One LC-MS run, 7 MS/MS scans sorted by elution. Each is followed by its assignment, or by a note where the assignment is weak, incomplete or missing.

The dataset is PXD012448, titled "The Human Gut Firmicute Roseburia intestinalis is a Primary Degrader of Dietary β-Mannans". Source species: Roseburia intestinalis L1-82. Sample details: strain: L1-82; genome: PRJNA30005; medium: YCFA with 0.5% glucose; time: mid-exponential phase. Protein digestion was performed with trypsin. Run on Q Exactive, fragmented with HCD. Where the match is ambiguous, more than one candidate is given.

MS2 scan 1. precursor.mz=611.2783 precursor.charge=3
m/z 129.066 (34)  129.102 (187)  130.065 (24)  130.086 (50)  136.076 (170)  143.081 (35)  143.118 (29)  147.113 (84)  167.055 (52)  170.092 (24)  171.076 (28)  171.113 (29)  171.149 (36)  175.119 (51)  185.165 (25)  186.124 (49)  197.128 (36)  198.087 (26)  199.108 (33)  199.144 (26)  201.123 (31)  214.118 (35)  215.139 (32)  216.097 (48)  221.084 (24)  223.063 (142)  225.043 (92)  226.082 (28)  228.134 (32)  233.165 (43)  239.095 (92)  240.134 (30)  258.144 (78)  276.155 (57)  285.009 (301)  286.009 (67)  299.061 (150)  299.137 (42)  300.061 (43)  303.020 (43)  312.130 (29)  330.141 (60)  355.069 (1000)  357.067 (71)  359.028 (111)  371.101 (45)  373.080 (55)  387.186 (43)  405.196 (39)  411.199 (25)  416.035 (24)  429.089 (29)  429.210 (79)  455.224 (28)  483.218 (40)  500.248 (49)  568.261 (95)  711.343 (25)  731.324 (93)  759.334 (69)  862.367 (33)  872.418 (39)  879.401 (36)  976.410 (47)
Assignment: [+57.0215]-GTNVAVGAENMYYEEK [0.70]; or other [0.30]
Fragment ions: 147.113: y1; 276.155: y2; 405.196: y3; 568.261: y4; 731.324: y5; 862.367: y6; 976.410: y7; 216.097: b2; 330.141: b3; 429.210: b4; 500.248: b5; 129.102: y1-H2O; 130.086: y1-NH3; 258.144: y2-H2O; 387.186: y3-H2O; 198.087: b2-H2O; 312.130: b3-H2O; 411.199: b4-H2O; 483.218: b5-NH3; 228.134: int. AVG; 136.076: imm(Y)

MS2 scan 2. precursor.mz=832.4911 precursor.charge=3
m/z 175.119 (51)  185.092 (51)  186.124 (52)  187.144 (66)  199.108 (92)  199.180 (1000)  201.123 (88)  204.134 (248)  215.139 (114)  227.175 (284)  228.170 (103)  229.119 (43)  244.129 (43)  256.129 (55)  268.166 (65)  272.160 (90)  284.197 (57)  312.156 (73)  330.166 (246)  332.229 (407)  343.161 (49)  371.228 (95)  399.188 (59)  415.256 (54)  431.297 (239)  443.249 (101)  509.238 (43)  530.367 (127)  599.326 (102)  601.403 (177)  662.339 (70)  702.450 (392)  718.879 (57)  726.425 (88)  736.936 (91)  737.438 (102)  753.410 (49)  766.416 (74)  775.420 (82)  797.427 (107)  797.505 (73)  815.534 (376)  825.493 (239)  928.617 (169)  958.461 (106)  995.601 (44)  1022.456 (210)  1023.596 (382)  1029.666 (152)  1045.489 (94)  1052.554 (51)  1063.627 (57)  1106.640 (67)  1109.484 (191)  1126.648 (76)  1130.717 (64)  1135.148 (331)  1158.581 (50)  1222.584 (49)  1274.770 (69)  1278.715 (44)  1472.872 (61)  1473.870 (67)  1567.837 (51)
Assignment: LIGSAQRVPTPTGSTTILTAVVKK[+57.0215] [0.70]; or other [0.30]
Fragment ions: 204.134: y1; 332.229: y2; 431.297: y3; 530.367: y4; 601.403: y5; 702.450: y6; 815.534: y7; 928.617: y8; 1029.666: y9; 1130.717: y10; 1274.770: y12; 1472.872: y14; 736.936: y14 2+; 1106.640: y21 2+; 1135.148: y22 2+; 227.175: b2; 284.197: b3; 371.228: b4; 726.425: b7; 825.493: b8; 1023.596: b10; 1278.715: b13; 1567.837: b16; 186.124: y1-H2O; 775.420: b16-H2O 2+; 199.180: a2; 995.601: a10; 187.144: int. TI-CO; 199.108: int. PT; 215.139: int. TI; 228.170: int. VK; 256.129: int. PTG; 272.160: int. TAV; 343.161: int. PTGS; 737.438: y14 2+ iso1; 1473.870: y14 iso1

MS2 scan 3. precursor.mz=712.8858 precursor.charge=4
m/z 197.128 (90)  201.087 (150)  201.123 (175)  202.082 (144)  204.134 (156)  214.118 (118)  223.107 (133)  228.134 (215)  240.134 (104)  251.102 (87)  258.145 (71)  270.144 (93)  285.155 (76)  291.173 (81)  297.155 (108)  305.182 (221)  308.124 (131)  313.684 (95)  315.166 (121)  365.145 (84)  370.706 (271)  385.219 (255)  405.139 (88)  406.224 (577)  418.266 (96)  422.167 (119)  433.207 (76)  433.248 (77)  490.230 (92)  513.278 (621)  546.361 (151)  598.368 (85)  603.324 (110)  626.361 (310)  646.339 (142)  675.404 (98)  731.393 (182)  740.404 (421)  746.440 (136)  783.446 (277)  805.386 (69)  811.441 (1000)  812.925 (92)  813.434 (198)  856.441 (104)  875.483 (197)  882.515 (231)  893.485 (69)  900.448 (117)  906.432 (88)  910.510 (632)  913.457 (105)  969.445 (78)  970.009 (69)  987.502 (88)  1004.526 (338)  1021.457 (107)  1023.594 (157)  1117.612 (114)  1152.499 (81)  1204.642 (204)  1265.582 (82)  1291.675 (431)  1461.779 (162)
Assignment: unidentified

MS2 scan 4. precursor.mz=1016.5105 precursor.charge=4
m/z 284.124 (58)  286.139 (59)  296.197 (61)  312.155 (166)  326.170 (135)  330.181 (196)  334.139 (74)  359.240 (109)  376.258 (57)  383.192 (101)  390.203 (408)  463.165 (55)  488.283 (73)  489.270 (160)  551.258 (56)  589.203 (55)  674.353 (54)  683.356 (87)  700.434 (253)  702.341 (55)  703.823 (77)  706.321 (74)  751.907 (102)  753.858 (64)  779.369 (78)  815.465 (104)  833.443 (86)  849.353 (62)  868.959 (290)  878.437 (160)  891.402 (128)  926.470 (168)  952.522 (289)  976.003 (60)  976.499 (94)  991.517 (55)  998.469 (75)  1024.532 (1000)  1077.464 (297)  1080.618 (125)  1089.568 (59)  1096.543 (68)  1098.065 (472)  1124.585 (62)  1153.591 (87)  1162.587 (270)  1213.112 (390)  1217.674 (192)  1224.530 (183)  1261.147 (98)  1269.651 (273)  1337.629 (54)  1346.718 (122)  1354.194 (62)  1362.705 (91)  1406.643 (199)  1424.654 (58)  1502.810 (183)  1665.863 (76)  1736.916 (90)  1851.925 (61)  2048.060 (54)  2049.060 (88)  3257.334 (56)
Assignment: FIEVGC[+57.0215]GQGEFLSVLTEFPVDAYGVEHKHDLVEIAR selected as M+2 [0.99]
Fragment ions: 359.240: y3; 488.283: y4; 700.434: y6; 815.465: y7; 952.522: y8; 1080.618: y9; 1217.674: y10; 1346.718: y11; 1502.810: y13; 751.907: y13 2+; 1665.863: y14; 833.443: y14 2+; 1736.916: y15; 868.959: y15 2+; 1851.925: y16; 926.470: y16 2+; 976.003: y17 2+; 2048.060: y18; 1024.532: y18 2+; 683.356: y18 3+; 1098.065: y19 2+; 1162.587: y20 2+; 1213.112: y21 2+; 1269.651: y22 2+; 1362.705: y24 2+; 390.203: b3; 489.270: b4; 706.321: b6; 891.402: b8; 1077.464: b10; 1224.530: b11; 1337.629: b12; 1424.654: b13; 1153.591: y20-H2O 2+; 1261.147: y22-NH3 2+; 1354.194: y24-NH3 2+; 1406.643: b13-H2O; 286.139: int. EVG; 312.155: int. PVD; 334.139: int. GEF; 383.192: int. PVDA; 976.499: y17 2+ iso1; 2049.060: y18 iso1

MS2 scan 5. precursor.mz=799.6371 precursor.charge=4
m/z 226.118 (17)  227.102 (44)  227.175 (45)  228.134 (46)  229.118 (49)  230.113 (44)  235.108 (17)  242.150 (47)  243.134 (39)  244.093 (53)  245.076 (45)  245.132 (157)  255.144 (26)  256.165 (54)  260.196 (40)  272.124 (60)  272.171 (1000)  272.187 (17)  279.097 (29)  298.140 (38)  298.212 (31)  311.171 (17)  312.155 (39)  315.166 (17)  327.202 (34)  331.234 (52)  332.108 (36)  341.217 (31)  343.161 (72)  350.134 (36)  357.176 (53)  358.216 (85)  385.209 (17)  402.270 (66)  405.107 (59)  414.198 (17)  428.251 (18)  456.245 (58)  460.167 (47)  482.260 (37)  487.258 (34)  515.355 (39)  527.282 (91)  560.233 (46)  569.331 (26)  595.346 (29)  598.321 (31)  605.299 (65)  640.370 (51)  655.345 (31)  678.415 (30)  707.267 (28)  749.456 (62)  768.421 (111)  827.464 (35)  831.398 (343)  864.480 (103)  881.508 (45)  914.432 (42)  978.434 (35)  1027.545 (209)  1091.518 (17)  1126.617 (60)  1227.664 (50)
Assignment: LAAAEAIAGLVSEDQLC[+57.0215]DEFIM[+15.9949]PEAFDPR selected as M+1 [0.90]
Fragment ions: 272.171: y2; 605.299: y5; 831.398: y7; 978.434: y8; 1091.518: y9; 256.165: b3; 327.202: b4; 456.245: b5; 527.282: b6; 640.370: b7; 768.421: b9; 881.508: b10; 255.144: y2-NH3; 914.432: y8-CH4SO; 428.251: a5; 227.102: int. PE; 242.150: int. QL; 244.093: int. DQ; 245.076: int. ED; 272.124: int. AAE; 298.140: int. PEA; 332.108: int. SED; 341.217: int. AGLV; 343.161: int. AAAE; 357.176: int. DQL; 385.209: int. AEAI; 405.107: int. C[+57.0215]DE; 460.167: int. SEDQ; 560.233: int. PEAFD

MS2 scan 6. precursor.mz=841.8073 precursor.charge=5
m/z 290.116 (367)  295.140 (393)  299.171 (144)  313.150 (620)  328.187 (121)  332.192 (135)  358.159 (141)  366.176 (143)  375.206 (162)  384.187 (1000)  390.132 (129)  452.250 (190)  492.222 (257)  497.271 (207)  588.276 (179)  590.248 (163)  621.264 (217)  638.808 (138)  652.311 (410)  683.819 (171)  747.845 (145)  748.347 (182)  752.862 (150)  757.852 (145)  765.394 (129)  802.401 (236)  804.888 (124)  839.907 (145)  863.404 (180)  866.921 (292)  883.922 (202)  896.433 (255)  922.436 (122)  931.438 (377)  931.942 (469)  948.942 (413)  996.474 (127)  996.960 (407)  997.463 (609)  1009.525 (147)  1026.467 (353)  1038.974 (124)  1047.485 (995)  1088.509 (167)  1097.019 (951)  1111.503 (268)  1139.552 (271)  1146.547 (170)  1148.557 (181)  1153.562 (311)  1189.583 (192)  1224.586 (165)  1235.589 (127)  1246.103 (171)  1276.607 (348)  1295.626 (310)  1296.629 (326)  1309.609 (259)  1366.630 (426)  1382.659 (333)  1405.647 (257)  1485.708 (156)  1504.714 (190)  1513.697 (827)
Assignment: MSALDEIRETYGFPTNAIVTMEEVVEHLYNKEC[+57.0215]QGK selected as M+3 [0.99]
Fragment ions: 332.192: y3; 492.222: y4; 621.264: y5; 863.404: y7; 1026.467: y8; 1139.552: y9; 1276.607: y10; 638.808: y10 2+; 1405.647: y11; 1504.714: y12; 752.862: y12 2+; 802.401: y13 2+; 866.921: y14 2+; 931.438: y15 2+; 996.960: y16 2+; 1047.485: y17 2+; 1097.019: y18 2+; 1153.562: y19 2+; 1246.103: y21 2+; 1296.629: y22 2+; 290.116: b3; 1146.547: b10; 1309.609: b11; 1366.630: b12; 683.819: b12 2+; 1513.697: b13; 948.942: b17 2+; 1235.589: b22 2+; 366.176: y6-H2O 2+; 922.436: y15-H2O 2+; 1038.974: y17-NH3 2+; 1088.509: y18-NH3 2+; 748.347: b13-H2O 2+; 996.474: b18-H2O 2+; 1485.708: a13; 295.140: int. PTN-H2O; 299.171: int. NAI; 313.150: int. PTN; 328.187: int. EVV; 358.159: int. LDE; 384.187: int. PTNA; 390.132: int. MEE; 497.271: int. PTNAI; 931.942: y15 2+ iso1; 997.463: y16 2+ iso1

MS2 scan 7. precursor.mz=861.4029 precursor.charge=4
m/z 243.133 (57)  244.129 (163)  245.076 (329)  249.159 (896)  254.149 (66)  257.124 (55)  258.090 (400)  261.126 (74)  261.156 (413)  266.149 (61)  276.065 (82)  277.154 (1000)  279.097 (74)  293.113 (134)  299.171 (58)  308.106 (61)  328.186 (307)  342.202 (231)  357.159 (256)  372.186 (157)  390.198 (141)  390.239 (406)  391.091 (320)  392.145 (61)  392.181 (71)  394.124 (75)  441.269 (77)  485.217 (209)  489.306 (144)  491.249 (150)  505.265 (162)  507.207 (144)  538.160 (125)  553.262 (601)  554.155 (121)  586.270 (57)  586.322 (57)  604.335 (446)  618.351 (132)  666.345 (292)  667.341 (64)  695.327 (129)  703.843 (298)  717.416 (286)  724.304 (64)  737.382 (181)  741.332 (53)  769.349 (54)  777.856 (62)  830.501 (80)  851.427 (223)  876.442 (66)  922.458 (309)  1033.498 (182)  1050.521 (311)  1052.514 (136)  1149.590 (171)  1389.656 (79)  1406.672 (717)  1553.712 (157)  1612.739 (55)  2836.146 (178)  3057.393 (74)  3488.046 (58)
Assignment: LYIVDIIDEFC[+57.0215]DDYIM[+15.9949]PC[+57.0215]VQANAIYENK selected as M+2 [0.99]
Fragment ions: 261.156: y2; 390.198: y3; 553.262: y4; 666.345: y5; 737.382: y6; 851.427: y7; 922.458: y8; 1050.521: y9; 1149.590: y10; 1406.672: y12; 703.843: y12 2+; 1553.712: y13; 277.154: b2; 390.239: b3; 489.306: b4; 604.335: b5; 717.416: b6; 830.501: b7; 244.129: y2-NH3; 372.186: y3-H2O; 1033.498: y9-NH3; 1389.656: y12-NH3; 695.327: y12-NH3 2+; 586.322: b5-H2O; 249.159: a2; 245.076: int. DE; 257.124: int. ANA; 258.090: int. PC[+57.0215]; 261.126: int. IM[+15.9949]; 276.065: int. C[+57.0215]D; 279.097: int. DY; 293.113: int. YE; 299.171: int. VQA; 308.106: int. FC[+57.0215]; 328.186: int. IVD; 342.202: int. DII; 357.159: int. PC[+57.0215]V; 391.091: int. C[+57.0215]DD; 392.145: int. DEF; 392.181: int. DYI; 394.124: int. DDY; 441.269: int. IVDI; 485.217: int. PC[+57.0215]VQ; 491.249: int. YIVD; 507.207: int. DDYI; 538.160: int. FC[+57.0215]DD; 554.155: int. C[+57.0215]DDY